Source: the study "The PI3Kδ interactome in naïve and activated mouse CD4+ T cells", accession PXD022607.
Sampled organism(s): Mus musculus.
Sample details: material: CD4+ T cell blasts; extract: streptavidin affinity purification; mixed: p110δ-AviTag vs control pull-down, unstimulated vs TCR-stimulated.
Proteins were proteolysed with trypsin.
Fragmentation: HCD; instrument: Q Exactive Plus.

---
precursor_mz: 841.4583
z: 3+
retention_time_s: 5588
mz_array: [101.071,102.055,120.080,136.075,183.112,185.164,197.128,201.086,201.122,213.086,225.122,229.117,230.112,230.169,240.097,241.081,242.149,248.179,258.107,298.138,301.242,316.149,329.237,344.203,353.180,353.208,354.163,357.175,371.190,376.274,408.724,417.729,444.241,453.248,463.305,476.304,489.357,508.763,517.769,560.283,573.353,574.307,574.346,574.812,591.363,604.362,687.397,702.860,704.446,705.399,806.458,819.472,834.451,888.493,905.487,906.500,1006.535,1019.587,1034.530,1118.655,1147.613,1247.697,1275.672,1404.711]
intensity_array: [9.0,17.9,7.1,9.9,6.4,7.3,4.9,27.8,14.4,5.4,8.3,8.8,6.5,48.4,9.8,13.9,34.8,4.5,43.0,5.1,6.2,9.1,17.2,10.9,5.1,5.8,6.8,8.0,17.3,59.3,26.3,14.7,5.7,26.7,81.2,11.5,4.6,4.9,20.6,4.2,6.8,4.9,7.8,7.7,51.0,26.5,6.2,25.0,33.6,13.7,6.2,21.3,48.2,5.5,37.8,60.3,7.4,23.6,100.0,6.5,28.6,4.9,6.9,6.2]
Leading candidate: [TMT6plex]-VFQTEAELQEVISDLQSK[TMT6plex] (very strong)
Chemical formula: C106[13C]8H186N24[15N]2O37
Theoretical neutral mass: 2521.3681 Da
Mass error: -6.0 ppm
Matched intensity: 79%
Cleavages seen: 16 of 17
From protein: DNA repair protein RAD50 (Rad50, P70388)
Position in protein: 687-704
Organism: Mus musculus
Neutral mass: 2521.353 Da
Order not fixed by the main ion series: T4-E5
Annotated peaks: 376.274: y1, 463.305: y2, 591.363: y3, 704.446: y4, 819.472: y5, 906.500: y6, 1019.587: y7, 1118.655: y8, 1247.697: y9, 329.237: b1, 476.304: b2, 604.362: b3, 834.451: b5, 905.487: b6, 1034.530: b7, 1147.613: b8, 1275.672: b9, 1404.711: b10, 573.353: y3-H2O, 888.493: y6-H2O, 687.397: b4-H2O, 301.242: a1, 806.458: a5, 1006.535: a7, 183.112: int(IS-H2O), 201.086: int(EA), 201.122: int(IS), 229.117: int(EV), 230.112: int(QT), 240.097: int(QE-H2O), 242.149: int(LQ), 258.107: int(QE), 298.138: int(ISD-H2O), 316.149: int(ISD), 353.180: int(ELQ-H2O), 357.175: int(QEV), 371.190: int(ELQ), 101.071: immonium Q, 102.055: immonium E, 120.080: immonium F, 230.169: cleaved tag